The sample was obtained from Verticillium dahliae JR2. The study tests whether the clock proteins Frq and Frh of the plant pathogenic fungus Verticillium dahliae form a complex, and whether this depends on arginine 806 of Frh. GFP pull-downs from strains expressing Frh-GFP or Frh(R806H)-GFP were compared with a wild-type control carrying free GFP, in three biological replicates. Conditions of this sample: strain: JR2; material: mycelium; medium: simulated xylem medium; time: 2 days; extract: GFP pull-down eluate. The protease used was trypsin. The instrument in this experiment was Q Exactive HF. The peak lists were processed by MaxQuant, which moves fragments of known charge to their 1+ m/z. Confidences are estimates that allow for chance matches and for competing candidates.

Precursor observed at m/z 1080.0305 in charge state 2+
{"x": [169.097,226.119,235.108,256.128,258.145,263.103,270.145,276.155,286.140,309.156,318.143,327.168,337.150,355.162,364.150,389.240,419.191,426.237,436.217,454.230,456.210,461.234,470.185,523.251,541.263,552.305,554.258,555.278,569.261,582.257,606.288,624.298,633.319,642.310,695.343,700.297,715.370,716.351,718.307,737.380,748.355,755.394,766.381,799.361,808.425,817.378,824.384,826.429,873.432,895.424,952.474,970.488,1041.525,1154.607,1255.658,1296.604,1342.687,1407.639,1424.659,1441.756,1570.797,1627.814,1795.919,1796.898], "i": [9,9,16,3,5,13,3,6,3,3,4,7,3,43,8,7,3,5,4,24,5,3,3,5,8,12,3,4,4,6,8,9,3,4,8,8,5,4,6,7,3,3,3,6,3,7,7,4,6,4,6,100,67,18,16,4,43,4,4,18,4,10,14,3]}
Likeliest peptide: DFTPAGEVSTIAPGTYYLEK (99%)
Mods: none | Elemental formula: C99H147N21O33 | Intensity explained: 82% | Bond coverage: 15 of 19 | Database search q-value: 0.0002
Labelled peaks:
- 169.097: int PA
- 226.119: int PAG
- 235.108: a_2
- 256.128: int PGT
- 258.145: y_2-H2O
- 263.103: b_2
- 270.145: int TPA
- 276.155: y_2
- 286.140: int GEV
- 327.168: int TPAG
- 355.162: int PAGE
- 364.150: b_3
- 389.240: y_3
- 419.191: int PGTY
- 454.230: int PAGEV
- 541.263: int TYYL
- 552.305: y_4
- 569.261: int YYLE
- 582.257: int PGTYY
- 695.343: int PGTYYL
- 700.297: b_7-H2O
- 715.370: y_5
- 718.307: b_7
- 799.361: b_8-H2O
- 817.378: b_8
- 873.432: y_7
- 952.474: y_8-H2O
- 970.488: y_8
- 1041.525: y_9
- 1154.607: y_10
- 1255.658: y_11
- 1342.687: y_12
- 1441.756: y_13
- 1570.797: y_14
- 1627.814: y_15
- 1795.919: y_17